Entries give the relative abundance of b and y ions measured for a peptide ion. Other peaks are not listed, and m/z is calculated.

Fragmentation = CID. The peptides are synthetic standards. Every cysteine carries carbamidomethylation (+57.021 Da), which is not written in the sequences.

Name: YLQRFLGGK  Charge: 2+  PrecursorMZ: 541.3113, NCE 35
187.624,"20" (y4²⁺)
204.134,"14" (y2)
261.156,"48" (y3)
277.155,"17" (b2)
281.161,"3" (b4²⁺)
339.208,"3" (y6²⁺)
354.695,"2" (b5²⁺)
374.240,"15" (y4)
403.238,"46" (y7²⁺)
405.213,"14" (b3)
411.237,"6" (b6²⁺)
439.748,"4" (b7²⁺)
459.780,"56" (y8²⁺)
468.259,"7" (b8²⁺)
521.308,"29" (y5)
561.314,"20" (b4)
677.409,"41" (y6)
708.383,"18" (b5)
805.468,"100" (y7)
821.467,"93" (b6)
878.488,"48" (b7)
918.552,"11" (y8)
935.510,"47" (b8)

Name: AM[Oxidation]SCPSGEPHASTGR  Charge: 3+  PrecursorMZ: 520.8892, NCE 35
219.080,"9" (b2)
306.112,"2" (b3)
314.662,"1" (y6²⁺)
363.188,"22" (y7²⁺)
420.220,"4" (y4)
456.220,"4" (y9²⁺)
466.142,"7" (b4)
491.257,"7" (y5)
499.736,"17" (y10²⁺)
548.263,"48" (y11²⁺)
628.316,"17" (y6)
671.794,"100" (y13²⁺)
707.249,"1" (b7)
725.369,"7" (y7)
836.291,"4" (b8)
1095.518,"2" (y11)

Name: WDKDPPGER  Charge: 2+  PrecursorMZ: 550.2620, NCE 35
175.119,"11" (y1)
278.148,"4" (y5²⁺)
302.114,"6" (b2)
335.661,"3" (y6²⁺)
361.183,"4" (y3)
370.174,"2" (b6²⁺)
398.685,"10" (b7²⁺)
399.709,"56" (y7²⁺)
430.208,"30" (b3)
457.222,"12" (y8²⁺)
458.236,"15" (y4)
463.206,"4" (b8²⁺)
545.235,"82" (b4)
555.289,"100" (y5)
642.288,"5" (b5)
670.315,"24" (y6)
796.362,"2" (b7)
798.410,"9" (y7)
913.437,"4" (y8)
925.405,"11" (b8)